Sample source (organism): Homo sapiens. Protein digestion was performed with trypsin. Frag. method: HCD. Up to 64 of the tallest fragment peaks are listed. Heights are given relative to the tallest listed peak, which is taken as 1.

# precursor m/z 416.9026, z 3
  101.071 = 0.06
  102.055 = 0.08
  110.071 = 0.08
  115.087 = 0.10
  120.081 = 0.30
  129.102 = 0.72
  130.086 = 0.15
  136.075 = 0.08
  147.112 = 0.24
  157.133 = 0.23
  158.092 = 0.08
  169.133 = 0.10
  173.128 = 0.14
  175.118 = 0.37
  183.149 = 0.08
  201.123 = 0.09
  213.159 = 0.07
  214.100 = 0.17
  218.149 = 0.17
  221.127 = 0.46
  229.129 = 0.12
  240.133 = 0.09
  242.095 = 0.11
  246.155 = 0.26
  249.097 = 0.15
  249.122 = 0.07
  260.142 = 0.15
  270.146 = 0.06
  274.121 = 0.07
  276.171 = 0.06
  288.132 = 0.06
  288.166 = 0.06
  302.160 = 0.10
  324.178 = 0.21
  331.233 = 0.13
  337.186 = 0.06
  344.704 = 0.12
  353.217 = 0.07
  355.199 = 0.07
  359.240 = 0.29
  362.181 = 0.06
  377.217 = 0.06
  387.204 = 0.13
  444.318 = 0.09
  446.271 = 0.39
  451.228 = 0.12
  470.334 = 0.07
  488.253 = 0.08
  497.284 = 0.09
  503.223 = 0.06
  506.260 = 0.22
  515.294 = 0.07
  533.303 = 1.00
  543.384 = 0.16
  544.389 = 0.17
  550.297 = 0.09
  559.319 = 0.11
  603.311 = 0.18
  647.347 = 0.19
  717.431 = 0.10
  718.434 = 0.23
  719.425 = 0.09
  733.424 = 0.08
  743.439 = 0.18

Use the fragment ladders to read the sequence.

The precursor ion (m/z 416.9026, charge 3+) has a neutral mass of 1247.686 Da.

y ladder (C-terminus first), start = water + proton (19.018):
y1 175.118: +156.100 = R
y2 246.155: +71.037 = A
y3 359.240: +113.085 = L/I
y4 446.271: +87.031 = S
y5 533.303: +87.032 = S
y7 743.439: +210.136 = a gap (could be L/I + P, in either order)
Final y -> MH+: 505.25 = an unassigned stretch

Series: b; read from: N-terminus; start: a proton (1.007):
b2 249.122: +248.115 = a gap (could be F + T, in either order)
b3 377.217: +128.095 = K
b4 506.260: +129.043 = E
b5 603.311: +97.051 = P

The complement of y 533.303 lies 113.09 from b 603.311: L/I

Partial sequence: (248.115 Da)KEPLSSLAR. L is written for L/I.

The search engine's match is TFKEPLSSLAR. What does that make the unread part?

TF weighs 248.116, for the gap of 248.115.
Calculated mass 1247.687 Da; observed 1247.686 Da.

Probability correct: 99%
Marked peaks: imm E (102.055), imm F (120.081), y1-NH3 (158.092), internal LS-CO (173.128), y1 (175.118), internal LS (201.123), a2 (221.127), y2-NH3 (229.129), y2 (246.155), b2 (249.122), internal FK (276.171), b5 2+ (302.160), internal KEP-H2O (337.186), internal KEP (355.199), y3 (359.240), b3 (377.217), y4 (446.271), b4-H2O (488.253), b4 (506.260), y5-H2O (515.294), y5 (533.303), b5 (603.311), y7 (743.439)